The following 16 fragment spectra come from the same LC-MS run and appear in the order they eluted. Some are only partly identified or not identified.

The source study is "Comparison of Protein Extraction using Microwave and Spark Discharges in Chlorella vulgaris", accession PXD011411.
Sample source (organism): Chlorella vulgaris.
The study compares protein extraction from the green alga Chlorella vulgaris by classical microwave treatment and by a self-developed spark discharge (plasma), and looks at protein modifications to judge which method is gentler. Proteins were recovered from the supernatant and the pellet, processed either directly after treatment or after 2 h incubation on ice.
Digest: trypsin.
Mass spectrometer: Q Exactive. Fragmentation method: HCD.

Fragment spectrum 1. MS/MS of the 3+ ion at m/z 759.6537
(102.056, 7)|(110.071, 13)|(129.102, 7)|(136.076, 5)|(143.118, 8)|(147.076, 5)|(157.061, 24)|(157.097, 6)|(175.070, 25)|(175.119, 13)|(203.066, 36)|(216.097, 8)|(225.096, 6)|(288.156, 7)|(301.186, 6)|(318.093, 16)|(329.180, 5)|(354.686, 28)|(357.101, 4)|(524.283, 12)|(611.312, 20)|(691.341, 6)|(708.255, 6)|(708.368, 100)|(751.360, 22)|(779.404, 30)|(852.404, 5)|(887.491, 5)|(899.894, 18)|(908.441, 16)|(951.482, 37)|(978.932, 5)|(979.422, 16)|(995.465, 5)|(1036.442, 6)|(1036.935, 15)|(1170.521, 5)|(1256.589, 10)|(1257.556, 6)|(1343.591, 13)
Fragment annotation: imm E 102.056, imm H 110.071, imm Y 136.076, a(2) 175.070, y(1) 175.119, b(2) 203.066, SH internal 225.096, b(3) 318.093, y(6)++ 354.686, b(4)-H2O 357.101, y(4) 524.283, y(5) 611.312, y(6)-NH3 691.341, y(6) 708.368, y(7) 779.404, y(18)++ 899.894, y(8) 908.441, y(20)++ 978.932, y(9) 995.465, y(21)++ 1036.442, y(21)++ isotope 1036.935, y(12) 1256.589, y(13) 1343.591
Best candidate: SDDGTSGSSHSSSSSEAPSYVSR picked at isotope +3
Probability correct: 0.99
Modifications: none
Theoretical neutral mass: 2272.9316 Da
From protein: Uncharacterized protein (D9Q98_000482, A0A9D4Z1L5)
Observed mass: 2275.939 Da (M+3 peak)

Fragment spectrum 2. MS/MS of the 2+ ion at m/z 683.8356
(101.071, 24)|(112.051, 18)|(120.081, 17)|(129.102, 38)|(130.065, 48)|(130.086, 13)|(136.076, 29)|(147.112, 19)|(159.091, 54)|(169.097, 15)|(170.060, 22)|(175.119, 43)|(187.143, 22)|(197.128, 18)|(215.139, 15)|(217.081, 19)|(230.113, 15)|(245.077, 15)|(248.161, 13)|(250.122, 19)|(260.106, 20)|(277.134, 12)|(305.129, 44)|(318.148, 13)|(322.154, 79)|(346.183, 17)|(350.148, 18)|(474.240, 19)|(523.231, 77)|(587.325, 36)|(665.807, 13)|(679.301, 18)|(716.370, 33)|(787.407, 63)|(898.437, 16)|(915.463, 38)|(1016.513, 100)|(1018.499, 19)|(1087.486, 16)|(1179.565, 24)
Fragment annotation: imm Q 101.071, imm Y 136.076, imm W 159.091, y(1) 175.119, TQ internal 230.113, a(2) 322.154, y(3) 346.183, b(2) 350.148, y(4) 474.240, y(5) 587.325, y(6) 716.370, y(7) 787.407, y(8)-NH3 898.437, y(8) 915.463, y(9) 1016.513, y(10) 1179.565
Best candidate: WYTQAELQNGR picked at isotope +1
Probability correct: 0.99
Modifications: none
Theoretical neutral mass: 1364.6473 Da
From protein: Chlorophyll a-b binding protein, chloroplastic (D9Q98_005970, A0A9D4TWM0)
Observed mass: 1365.657 Da (M+1 peak)

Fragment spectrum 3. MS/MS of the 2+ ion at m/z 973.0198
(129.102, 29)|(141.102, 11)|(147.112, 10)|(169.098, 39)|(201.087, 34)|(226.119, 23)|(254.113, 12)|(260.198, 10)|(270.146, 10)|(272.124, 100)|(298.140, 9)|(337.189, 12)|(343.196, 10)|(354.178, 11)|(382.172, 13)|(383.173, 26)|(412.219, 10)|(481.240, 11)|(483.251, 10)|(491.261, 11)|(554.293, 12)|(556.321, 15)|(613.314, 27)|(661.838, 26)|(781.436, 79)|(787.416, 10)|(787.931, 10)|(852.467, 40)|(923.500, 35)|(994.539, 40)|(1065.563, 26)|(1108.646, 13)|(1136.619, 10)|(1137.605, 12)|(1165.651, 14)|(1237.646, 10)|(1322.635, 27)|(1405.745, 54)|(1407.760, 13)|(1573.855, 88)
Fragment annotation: PA-CO internal 141.102, PA internal 169.098, b(2) 201.087, PQ internal 226.119, b(3)-H2O 254.113, PAT internal 270.146, b(3) 272.124, PAPA internal 337.189, PATAA internal 412.219, y(6) 556.321, y(8) 781.436, y(18)++ 787.416, y(9) 852.467, y(10) 923.500, y(11) 994.539, y(12) 1065.563, y(13) 1136.619, y(14) 1237.646, y(16) 1405.745, y(18) 1573.855
Best candidate: EAAVPAPATAAAAAPQPAAAAR picked at isotope +1
Probability correct: 0.99
Modifications: none
Theoretical neutral mass: 1943.0225 Da
From protein: Uncharacterized protein (D9Q98_008196, A0A9D4YTB7)
Observed mass: 1944.025 Da (M+1 peak)

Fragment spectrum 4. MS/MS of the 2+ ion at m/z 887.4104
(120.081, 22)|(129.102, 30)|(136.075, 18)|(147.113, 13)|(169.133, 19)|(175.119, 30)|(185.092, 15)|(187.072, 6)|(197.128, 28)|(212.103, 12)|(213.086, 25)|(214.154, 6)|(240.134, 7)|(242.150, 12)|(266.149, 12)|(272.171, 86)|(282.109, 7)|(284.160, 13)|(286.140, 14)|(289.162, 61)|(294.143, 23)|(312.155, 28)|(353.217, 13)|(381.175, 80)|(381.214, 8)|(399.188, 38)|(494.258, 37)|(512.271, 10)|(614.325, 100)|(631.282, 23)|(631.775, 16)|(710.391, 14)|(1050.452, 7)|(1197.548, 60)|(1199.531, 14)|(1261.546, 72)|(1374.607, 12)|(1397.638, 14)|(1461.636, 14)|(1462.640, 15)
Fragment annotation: PV-CO internal 169.133, y(1) 175.119, a(2) 185.092, PV internal 197.128, PN internal 212.103, b(2) 213.086, a(3) 284.160, y(2) 289.162, b(3)-H2O 294.143, b(3) 312.155, b(4)-H2O 381.175, b(4) 399.188, b(5)-H2O 494.258, b(5) 512.271, y(5) 614.325, y(11)++ 631.282, y(9) 1050.452, y(11)-CH4SO 1197.548, y(11) 1261.546
Best candidate: DPVSLPNSM[Oxidation]SDPLDNR picked at isotope +1
Probability correct: 0.99
Modifications: oxidation on M9
Theoretical neutral mass: 1771.8047 Da
From protein: Uncharacterized protein (D9Q98_004674, A0A9D4YXR0)
Observed mass: 1772.806 Da (M+1 peak)

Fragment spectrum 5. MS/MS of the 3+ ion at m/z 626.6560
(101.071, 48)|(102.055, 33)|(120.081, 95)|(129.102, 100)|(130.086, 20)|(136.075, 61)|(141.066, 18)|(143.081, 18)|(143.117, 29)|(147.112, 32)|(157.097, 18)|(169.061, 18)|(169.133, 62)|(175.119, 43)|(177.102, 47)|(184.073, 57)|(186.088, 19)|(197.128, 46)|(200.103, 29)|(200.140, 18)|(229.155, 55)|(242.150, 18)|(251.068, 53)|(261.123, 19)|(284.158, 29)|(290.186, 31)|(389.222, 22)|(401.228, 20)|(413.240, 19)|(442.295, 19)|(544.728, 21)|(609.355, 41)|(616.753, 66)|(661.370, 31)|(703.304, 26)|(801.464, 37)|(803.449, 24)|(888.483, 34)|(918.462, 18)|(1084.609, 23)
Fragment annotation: imm Q 101.071, a(1) 102.055, imm F 120.081, imm Y 136.075, b(2)-H2O 169.061, y(2) 229.155, PVS internal 284.158, PYK internal 389.222, y(7)++ 401.228, y(4) 413.240, b(7)-H2O 703.304, y(8) 888.483, y(10) 1084.609
Best candidate: EGTSFQAAPVSPYKPSPL picked at isotope +2
Probability correct: 0.90
Modifications: none
Theoretical neutral mass: 1874.9414 Da
From protein: Uncharacterized protein (D9Q98_003643, A0A9D4TUF2)
Observed mass: 1876.946 Da (M+2 peak)

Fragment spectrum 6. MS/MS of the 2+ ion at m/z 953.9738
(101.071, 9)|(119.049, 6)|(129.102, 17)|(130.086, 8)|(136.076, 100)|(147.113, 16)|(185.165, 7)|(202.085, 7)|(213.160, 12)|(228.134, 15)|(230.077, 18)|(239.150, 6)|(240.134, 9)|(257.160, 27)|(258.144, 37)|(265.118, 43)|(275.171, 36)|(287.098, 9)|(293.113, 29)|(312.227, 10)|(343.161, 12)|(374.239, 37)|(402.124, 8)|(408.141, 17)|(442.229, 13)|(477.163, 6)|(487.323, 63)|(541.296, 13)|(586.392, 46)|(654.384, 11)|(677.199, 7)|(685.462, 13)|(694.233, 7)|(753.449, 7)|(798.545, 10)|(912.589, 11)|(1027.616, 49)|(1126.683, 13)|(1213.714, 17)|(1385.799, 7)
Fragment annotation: imm Q 101.071, y(1)-H2O 129.102, y(1)-NH3 130.086, imm Y 136.076, y(1) 147.113, LV-CO internal 185.165, LV internal 213.160, NL internal 228.134, DN internal 230.077, y(2)-H2O 257.160, y(2)-NH3 258.144, a(2) 265.118, y(2) 275.171, DNG internal 287.098, b(2) 293.113, LVV internal 312.227, N[Deamidated]NL internal 343.161, y(3) 374.239, DNGD internal 402.124, b(3) 408.141, VN[Deamidated]NL internal 442.229, y(4) 487.323, y(5) 586.392, b(6)-NH3 677.199, y(6) 685.462, b(6) 694.233, y(7) 798.545, y(8) 912.589, y(9) 1027.616, y(10) 1126.683, y(11) 1213.714
Best candidate: YEDNGDSVN[Deamidated]NLVVLVQK
Probability correct: 0.90
Lower-ranked matches: YEDNGDSVNN[Deamidated]LVVLVQK - 0.10
Same sequence; the site is what is uncertain.
Modifications: deamidation on N9
Theoretical neutral mass: 1905.9320 Da
From protein: PsbP C-terminal domain-containing protein (D9Q98_003781, A0A9D4YXG9)
Observed mass: 1905.933 Da

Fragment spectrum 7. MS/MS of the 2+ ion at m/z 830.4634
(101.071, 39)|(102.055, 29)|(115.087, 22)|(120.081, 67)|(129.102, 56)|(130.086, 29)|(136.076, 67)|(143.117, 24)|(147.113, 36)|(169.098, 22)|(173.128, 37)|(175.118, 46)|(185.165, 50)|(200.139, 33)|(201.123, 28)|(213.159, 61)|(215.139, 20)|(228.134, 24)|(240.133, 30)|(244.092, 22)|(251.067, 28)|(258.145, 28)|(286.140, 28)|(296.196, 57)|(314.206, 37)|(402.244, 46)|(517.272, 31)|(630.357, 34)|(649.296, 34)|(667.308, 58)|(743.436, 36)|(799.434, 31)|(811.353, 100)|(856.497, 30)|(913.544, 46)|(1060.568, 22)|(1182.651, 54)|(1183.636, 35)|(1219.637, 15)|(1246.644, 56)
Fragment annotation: imm Q 101.071, imm E 102.055, y(1) 175.118, a(2) 185.165, b(2) 213.159, TVG-H2O internal 240.133, TVG internal 258.145, VGE internal 286.140, b(3)-H2O 296.196, b(3) 314.206, y(3) 402.244, y(4) 517.272, y(5) 630.357, y(6) 743.436, y(8) 913.544, y(9) 1060.568, y(11)-CH4SO 1182.651, y(11) 1246.644
Best candidate: VLTVGEM[Oxidation]GLLLDQVR picked at isotope +1
Probability correct: 0.99
Modifications: oxidation on M7
Theoretical neutral mass: 1657.9073 Da
From protein: RNA polymerase Rpb4/RPC9 core domain-containing protein (D9Q98_008858, A0A9D4TIW9)
Observed mass: 1658.912 Da (M+1 peak)

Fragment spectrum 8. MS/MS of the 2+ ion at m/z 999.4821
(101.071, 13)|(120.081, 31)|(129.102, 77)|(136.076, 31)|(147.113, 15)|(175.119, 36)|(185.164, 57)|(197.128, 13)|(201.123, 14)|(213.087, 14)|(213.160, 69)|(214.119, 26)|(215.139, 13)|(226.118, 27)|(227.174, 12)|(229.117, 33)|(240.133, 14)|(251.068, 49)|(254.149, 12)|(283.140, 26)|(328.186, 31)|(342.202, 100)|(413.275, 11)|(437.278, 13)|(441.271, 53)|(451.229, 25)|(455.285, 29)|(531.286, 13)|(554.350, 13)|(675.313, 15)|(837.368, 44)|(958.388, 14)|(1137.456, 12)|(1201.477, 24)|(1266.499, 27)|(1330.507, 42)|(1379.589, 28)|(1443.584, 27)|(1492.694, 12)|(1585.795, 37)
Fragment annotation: imm F 120.081, y(1) 175.119, a(2) 185.164, VE-CO internal 201.123, b(2) 213.160, LL internal 227.174, VE internal 229.117, VEV internal 328.186, b(3) 342.202, a(4) 413.275, b(4) 441.271, y(3) 451.229, EVLL internal 455.285, b(5) 554.350, y(8) 958.388, y(10) 1201.477, y(11) 1330.507, y(12) 1443.584, y(13)-CH4SO 1492.694
Best candidate: IVEVLLENESM[Oxidation]TGDEFR picked at isotope +1
Probability correct: 0.99
Modifications: oxidation on M11
Theoretical neutral mass: 1995.9459 Da
From protein: AAA+ ATPase domain-containing protein (D9Q98_004595, A0A9D4TQC3)
Observed mass: 1996.950 Da (M+1 peak)

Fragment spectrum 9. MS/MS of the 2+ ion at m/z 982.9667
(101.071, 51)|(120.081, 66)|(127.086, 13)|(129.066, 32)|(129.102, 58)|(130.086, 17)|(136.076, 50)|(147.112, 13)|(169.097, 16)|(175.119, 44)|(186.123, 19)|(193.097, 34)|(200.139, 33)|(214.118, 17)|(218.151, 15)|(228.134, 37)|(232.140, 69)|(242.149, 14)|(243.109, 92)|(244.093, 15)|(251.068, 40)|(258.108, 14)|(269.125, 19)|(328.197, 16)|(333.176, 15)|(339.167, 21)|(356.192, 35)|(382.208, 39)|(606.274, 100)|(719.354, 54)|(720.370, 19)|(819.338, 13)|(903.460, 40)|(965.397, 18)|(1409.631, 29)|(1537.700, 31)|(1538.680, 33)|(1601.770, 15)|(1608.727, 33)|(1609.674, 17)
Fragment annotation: a(2) 101.071, imm F 120.081, b(2) 129.066, y(1)-H2O 129.102, y(1)-NH3 130.086, y(1) 147.112, y(2)-H2O 200.139, y(2) 218.151, NL internal 228.134, LAG internal 242.149, b(3) 243.109, GAD internal 244.093, a(4) 328.197, y(3) 333.176, b(4)-NH3 339.167, b(4) 356.192, y(6) 606.274, y(7) 719.354, y(9) 903.460, y(13) 1409.631, y(15) 1537.700, y(16) 1608.727
Best candidate: GANLAGADFEDALIGSEDAK picked at isotope +1
Probability correct: 0.99
Modifications: none
Theoretical neutral mass: 1962.9171 Da
From protein: Thylakoid lumenal 17.4 kDa protein, chloroplastic (D9Q98_006787, A0A9D4TIZ2)
Observed mass: 1963.919 Da (M+1 peak)

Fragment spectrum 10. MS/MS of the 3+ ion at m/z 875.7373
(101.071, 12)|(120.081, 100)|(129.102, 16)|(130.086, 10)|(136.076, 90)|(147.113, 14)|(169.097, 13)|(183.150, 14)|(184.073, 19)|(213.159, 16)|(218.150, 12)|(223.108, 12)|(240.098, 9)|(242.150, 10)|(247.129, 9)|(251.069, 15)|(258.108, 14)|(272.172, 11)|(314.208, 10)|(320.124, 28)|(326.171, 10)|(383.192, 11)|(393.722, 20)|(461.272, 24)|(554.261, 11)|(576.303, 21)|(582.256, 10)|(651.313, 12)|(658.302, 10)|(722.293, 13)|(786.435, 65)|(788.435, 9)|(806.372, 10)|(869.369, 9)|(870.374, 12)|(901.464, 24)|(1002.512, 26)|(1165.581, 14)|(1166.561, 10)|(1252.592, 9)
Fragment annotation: imm F 120.081, y(1)-H2O 129.102, y(1)-NH3 130.086, imm Y 136.076, y(1) 147.113, VL internal 213.159, y(2) 218.150, b(3) 320.124, DPI internal 326.171, PIDG internal 383.192, y(8)++ 393.722, y(5) 461.272, a(5) 554.261, y(6) 576.303, b(5) 582.256, y(8) 786.435, b(7)-H2O 806.372, y(9) 901.464, y(10) 1002.512, y(11) 1165.581
Best candidate: FGDYVLETADNFSYTDPIDGSVAK picked at isotope +1
Probability correct: 0.70
Lower-ranked matches: FGDYVLETADN[Deamidated]FSYTDPIDGSVAK - 0.20
Either deamidation, or the instrument picked a heavier isotope.
From protein: phosphoglucomutase (alpha-D-glucose-1,6-bisphosphate-dependent) (D9Q98_001983, A0A9D4TVC9)
Observed mass: 2624.190 Da (M+1 peak)

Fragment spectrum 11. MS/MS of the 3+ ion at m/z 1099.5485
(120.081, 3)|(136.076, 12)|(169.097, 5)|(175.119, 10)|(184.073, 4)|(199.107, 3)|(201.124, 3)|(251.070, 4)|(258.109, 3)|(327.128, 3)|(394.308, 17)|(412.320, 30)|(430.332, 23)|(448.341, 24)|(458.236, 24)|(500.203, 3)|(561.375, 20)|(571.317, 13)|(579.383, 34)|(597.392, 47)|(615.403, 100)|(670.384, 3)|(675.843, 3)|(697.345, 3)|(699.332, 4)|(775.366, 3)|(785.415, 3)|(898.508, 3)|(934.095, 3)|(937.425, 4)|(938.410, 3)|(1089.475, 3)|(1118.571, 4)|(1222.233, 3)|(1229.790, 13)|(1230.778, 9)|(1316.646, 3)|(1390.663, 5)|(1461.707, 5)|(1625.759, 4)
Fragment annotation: imm Y 136.076, y(1) 175.119, b(3)-NH3 327.128, y(4) 458.236, b(5)-H2O 500.203, y(5) 571.317, y(6) 670.384, y(7) 785.415, y(8) 898.508, y(10) 1118.571, y(12)-NH3 1316.646, y(14) 1461.707
Best candidate: QSQSSPLSLEDQVASIYAGTNGYLDVLPADR picked at isotope +2
Probability correct: 0.85
Lower-ranked matches: QSQSSPLSLEDQVASIYAGTN[Deamidated]GYLDVLPADR picked at isotope +1 - 0.05
Either deamidation, or the instrument picked a heavier isotope.
Modifications: none
Theoretical neutral mass: 3293.6052 Da
From protein: ATP synthase subunit alpha, chloroplastic (atpA, P56294)
Observed mass: 3295.624 Da (M+2 peak)

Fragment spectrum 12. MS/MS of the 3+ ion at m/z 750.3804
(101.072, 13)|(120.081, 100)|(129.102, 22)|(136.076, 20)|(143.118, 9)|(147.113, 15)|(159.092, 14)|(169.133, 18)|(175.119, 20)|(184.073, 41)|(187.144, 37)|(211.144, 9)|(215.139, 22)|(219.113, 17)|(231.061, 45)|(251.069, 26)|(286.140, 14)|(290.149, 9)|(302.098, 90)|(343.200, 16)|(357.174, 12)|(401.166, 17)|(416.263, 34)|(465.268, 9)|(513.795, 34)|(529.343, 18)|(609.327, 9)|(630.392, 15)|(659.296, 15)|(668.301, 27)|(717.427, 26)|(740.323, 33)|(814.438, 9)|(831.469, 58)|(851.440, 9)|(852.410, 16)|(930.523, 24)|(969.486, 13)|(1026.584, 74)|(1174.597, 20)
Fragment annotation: imm F 120.081, y(1) 175.119, TL-CO internal 187.144, TL internal 215.139, FA internal 219.113, b(2) 231.061, DAV internal 286.140, FAA internal 290.149, b(3) 302.098, ALGD internal 357.174, b(4) 401.166, y(4) 416.263, y(5) 529.343, y(6) 630.392, y(7) 717.427, y(8)-NH3 814.438, y(8) 831.469, y(9) 930.523, y(11) 1174.597
Best candidate: DDAVFAALGDVDEVNSTLGLAR picked at isotope +1
Probability correct: 0.90
Modifications: none
Theoretical neutral mass: 2247.1019 Da
From protein: Corrinoid adenosyltransferase MMAB (D9Q98_005331, A0A9D4YVR6)
Observed mass: 2248.119 Da (M+1 peak)

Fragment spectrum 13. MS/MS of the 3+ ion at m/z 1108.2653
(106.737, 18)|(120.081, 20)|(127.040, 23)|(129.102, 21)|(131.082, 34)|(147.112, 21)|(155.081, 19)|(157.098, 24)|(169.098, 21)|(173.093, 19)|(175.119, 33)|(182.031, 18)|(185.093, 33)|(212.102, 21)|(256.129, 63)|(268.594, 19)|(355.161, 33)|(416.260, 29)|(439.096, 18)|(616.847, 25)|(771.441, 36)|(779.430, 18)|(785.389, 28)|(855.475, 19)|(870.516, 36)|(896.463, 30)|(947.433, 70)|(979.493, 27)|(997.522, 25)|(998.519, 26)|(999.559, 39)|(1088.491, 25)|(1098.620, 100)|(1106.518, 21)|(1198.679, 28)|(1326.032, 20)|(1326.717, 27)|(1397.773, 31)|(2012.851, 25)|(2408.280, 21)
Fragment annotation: a(2) 173.093, y(1) 175.119, y(4) 416.260, y(8) 771.441, y(9) 870.516, b(9) 896.463, b(10)-H2O 979.493, b(10) 997.522, b(10) isotope 998.519, y(10) 999.559, y(11) 1098.620, y(13) 1326.717, y(14) 1397.773
Best candidate: AEPPSLSTLTPAAITATQTAAEVVEVNAAVAAVR picked at isotope +3
Probability correct: 0.90
Modifications: none
Theoretical neutral mass: 3318.7671 Da
From protein: Uncharacterized protein (D9Q98_010144, A0A9D4YWD8)
Observed mass: 3321.774 Da (M+3 peak)

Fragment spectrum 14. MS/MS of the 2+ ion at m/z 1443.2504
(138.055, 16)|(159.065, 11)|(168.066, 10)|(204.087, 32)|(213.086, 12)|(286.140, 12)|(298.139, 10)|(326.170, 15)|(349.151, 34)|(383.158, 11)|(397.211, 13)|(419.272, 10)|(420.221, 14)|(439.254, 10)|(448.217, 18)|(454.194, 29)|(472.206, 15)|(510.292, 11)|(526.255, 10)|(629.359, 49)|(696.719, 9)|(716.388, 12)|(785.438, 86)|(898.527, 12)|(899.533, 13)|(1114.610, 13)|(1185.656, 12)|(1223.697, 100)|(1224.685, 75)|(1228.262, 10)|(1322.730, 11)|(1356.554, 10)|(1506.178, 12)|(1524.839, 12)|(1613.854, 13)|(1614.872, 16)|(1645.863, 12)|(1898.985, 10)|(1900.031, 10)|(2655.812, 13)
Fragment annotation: b(3) 286.140, PAE internal 298.139, PDI internal 326.170, b(4)-H2O 383.158, PAEV internal 397.211, PDIL internal 439.254, b(5)-H2O 454.194, b(5) 472.206, PAEVL internal 510.292, y(7) 785.438, y(8) 898.527, y(8) isotope 899.533, y(11) 1223.697, y(12) 1322.730, y(14) 1613.854
Best candidate: EGVDAVEGVEATIYQVPDILPAEVLEK picked at isotope +2
Probability correct: 0.80
Lower-ranked matches: EGVDAVEGVEATIYQ[Deamidated]VPDILPAEVLEK picked at isotope +1 - 0.10
Either deamidation, or the instrument picked a heavier isotope.
From protein: NAD(P)H dehydrogenase (quinone) (D9Q98_006859, A0A9D4TIZ9)
Observed mass: 2884.486 Da (M+2 peak)

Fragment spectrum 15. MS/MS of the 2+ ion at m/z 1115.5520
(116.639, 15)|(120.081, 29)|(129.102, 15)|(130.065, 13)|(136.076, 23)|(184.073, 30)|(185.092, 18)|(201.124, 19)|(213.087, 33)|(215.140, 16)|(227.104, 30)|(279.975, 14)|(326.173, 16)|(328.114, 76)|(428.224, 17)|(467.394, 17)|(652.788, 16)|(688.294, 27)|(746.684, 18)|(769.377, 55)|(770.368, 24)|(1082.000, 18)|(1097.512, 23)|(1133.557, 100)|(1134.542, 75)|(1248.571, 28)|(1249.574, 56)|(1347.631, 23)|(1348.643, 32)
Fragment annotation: imm F 120.081, y(1)-H2O 129.102, a(2) 185.092, b(2) 213.087, LT internal 215.140, PE internal 227.104, PDL internal 326.173, b(3) 328.114, PEFAQD internal 688.294, b(7) 769.377, y(10) 1133.557, y(11) 1248.571, y(11) isotope 1249.574, y(12) 1347.631, y(12) isotope 1348.643
Best candidate: DPDLTNLLVDPEFAQDLADK picked at isotope +1
Probability correct: 0.90
Modifications: none
Theoretical neutral mass: 2228.0849 Da
From protein: 6-phosphogluconate dehydrogenase, decarboxylating (D9Q98_001144, A0A9D4TZ99)
Observed mass: 2229.089 Da (M+1 peak)

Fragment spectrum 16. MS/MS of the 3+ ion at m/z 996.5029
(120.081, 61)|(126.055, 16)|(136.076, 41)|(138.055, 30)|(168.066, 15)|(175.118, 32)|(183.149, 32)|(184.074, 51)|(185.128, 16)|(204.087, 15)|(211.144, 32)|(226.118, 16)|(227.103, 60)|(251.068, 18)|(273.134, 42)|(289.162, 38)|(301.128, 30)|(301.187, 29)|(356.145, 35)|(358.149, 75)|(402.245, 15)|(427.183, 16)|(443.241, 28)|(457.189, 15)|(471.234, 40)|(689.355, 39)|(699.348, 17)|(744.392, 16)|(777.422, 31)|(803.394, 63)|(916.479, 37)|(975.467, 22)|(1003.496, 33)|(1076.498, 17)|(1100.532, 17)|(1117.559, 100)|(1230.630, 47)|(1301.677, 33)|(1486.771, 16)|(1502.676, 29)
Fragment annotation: imm F 120.081, y(1) 175.118, AL internal 185.128, PE internal 227.103, a(2) 273.134, y(3) 289.162, b(2) 301.128, PEE internal 356.145, b(3) 358.149, y(4) 402.245, PEEA internal 427.183, a(4) 443.241, ETPE internal 457.189, b(4) 471.234, y(7) 689.355, b(6) 699.348, y(8) 803.394, y(9) 916.479, b(8) 975.467, b(9) 1076.498, y(11)-NH3 1100.532, y(11) 1117.559, y(12) 1230.630, y(13) 1301.677, b(13) 1502.676
Best candidate: [Carbamidomethyl]-GWGIVEFETPEEALAAINSLNGTELGGR
Probability correct: 0.35
Observed mass: 2986.487 Da